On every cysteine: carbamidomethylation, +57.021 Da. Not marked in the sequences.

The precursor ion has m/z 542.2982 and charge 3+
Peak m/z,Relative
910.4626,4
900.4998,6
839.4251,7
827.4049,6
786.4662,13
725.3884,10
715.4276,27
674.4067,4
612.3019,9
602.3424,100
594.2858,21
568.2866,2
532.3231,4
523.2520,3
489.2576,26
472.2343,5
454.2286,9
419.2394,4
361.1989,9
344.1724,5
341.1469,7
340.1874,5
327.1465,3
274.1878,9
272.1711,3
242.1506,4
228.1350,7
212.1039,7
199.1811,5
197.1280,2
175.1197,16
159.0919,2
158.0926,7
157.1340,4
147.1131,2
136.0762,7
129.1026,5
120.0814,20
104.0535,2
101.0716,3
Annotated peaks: 175.1197 y1, 361.1989 y2, 489.2576 y3, 602.3424 y4, 715.4276 y5, 786.4662 y6, 900.4998 y7, 212.1039 b2, 341.1469 b3, 454.2286 b4, 612.3019 b6, 725.3884 b7, 839.4251 b8, 910.4626 b9, 158.0926 y1-NH3, 344.1724 y2-NH3, 472.2343 y3-NH3, 523.2520 b5-H2O, 594.2858 b6-H2O, 228.1350 internal LN, 242.1506 internal LQ, 340.1874 internal PEL, 101.0716 immonium Q, 159.0919 immonium W
Possible sequences:
- NPELSALNAILQWR (firm, 99%)
PTMs: none
Intensity explained: 79%
Cleavages seen: 11 of 13
Organism: Trypanosoma brucei
Residues whose order the peaks leave open: N1-P2, S5-A6

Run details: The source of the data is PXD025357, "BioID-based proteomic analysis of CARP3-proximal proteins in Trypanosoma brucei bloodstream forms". Organism(s): Trypanosoma brucei. Conditions of this sample: material: cells; time: bloodstream form. The proteins were cleaved with trypsin. MS instrument: Q Exactive. Processing: isotope clusters collapsed and converted to charge 1; other peaks left as measured.